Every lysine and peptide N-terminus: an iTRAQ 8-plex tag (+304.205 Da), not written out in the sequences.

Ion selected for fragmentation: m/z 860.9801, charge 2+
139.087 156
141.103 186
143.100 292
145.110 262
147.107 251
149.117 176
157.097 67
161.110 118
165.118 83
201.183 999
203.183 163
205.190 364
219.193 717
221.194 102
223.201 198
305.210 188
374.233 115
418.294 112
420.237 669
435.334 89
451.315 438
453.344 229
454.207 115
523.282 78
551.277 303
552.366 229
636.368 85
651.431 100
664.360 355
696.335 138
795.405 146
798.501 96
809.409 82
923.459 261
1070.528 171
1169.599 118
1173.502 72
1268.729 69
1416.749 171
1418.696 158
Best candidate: DMLMQFVTK
Estimated probability: 0.99
Modifications: only the fixed ones
Calculated mass: 1719.9513 Da
Mass error: -3.3 ppm
Bond coverage: 8 of 8
Observed mass: 1719.946 Da
Annotated peaks: 305.210 intact tag | 420.237 b1 | 451.315 y1 | 523.282 a2 | 551.277 b2 | 552.366 y2 | 636.368 a3 | 651.431 y3 | 664.360 b3 | 795.405 b4 | 798.501 y4 | 923.459 b5 | 1070.528 b6 | 1169.599 b7

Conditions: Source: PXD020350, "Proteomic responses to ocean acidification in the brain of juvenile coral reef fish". The sample was obtained from Acanthochromis polyacanthus. Conditions of this sample: material: whole brain; time: juvenile, 5 weeks old; extract: protein, tryptic peptides, SCX fractionated; mixed channels: control and elevated CO2 (short-term, long-term, inter-generational) for sensitive and tolerant parental phenotypes. The digest was prepared with trypsin. Instrument of acquisition: Q Exactive HF.